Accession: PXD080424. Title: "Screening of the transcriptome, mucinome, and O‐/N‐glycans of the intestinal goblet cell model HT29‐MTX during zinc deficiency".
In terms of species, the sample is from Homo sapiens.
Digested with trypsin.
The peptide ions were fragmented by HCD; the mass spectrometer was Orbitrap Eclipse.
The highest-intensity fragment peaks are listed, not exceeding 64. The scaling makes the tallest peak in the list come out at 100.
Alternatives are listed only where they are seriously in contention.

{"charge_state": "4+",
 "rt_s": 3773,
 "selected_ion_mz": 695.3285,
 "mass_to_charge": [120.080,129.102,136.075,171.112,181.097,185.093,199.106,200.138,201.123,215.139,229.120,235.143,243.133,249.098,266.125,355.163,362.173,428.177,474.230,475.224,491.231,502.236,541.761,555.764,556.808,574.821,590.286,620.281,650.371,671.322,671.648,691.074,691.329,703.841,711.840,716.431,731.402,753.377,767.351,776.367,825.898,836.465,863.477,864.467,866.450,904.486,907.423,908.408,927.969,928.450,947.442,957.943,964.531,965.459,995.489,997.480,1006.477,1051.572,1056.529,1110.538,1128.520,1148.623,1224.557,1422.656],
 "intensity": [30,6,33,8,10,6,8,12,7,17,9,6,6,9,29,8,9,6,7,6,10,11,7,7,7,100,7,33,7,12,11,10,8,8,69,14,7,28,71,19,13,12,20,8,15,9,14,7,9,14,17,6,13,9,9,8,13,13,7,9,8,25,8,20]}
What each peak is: 650.37 = y5, 753.38 = y6, 866.45 = y7, 995.49 = y8, 1110.54 = y9, 555.76 = y9(2+), 1224.56 = y10, 1422.66 = y12, 711.84 = y12(2+), 776.37 = y13(2+), 825.90 = y14(2+), 907.42 = y15(2+), 957.94 = y16(2+), 1006.48 = y17(2+), 671.32 = y17(3+), 266.13 = b2, 491.23 = b4, 620.28 = b5, 767.35 = b6, 965.46 = b8, 1128.52 = b9, 129.10 = y1-H2O, 997.48 = y17-H2O(2+), 249.10 = b2-NH3, 947.44 = b8-H2O, 474.23 = b8-H2O(2+), 691.07 = prec-NH3(4+), 171.11 = internal-PT-CO, 181.10 = internal-PT-H2O, 199.11 = internal-PT, 201.12 = internal-VE-CO, 215.14 = internal-EI-CO, 229.12 = internal-VE, 243.13 = internal-EI, 355.16 = internal-PQE, 362.17 = internal-PTY, 428.18 = internal-PTND, 475.22 = internal-EFPT, 590.29 = internal-PTYVE, 120.08 = immonium F, 136.08 = immonium Y, 691.33 = prec-NH3(4+)+i
Peptide call: HQPQEFPTYVEPTNDEICEAFRK (firm)
Formula: C123H180N32O40S | Calculated mass: 2777.2755 Da | Error: +3.4 ppm | Cleavages seen: 15 of 22 | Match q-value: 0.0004 | Stretches of unproven order: H1-Q2, P3-Q4, P12-T13, E19-K23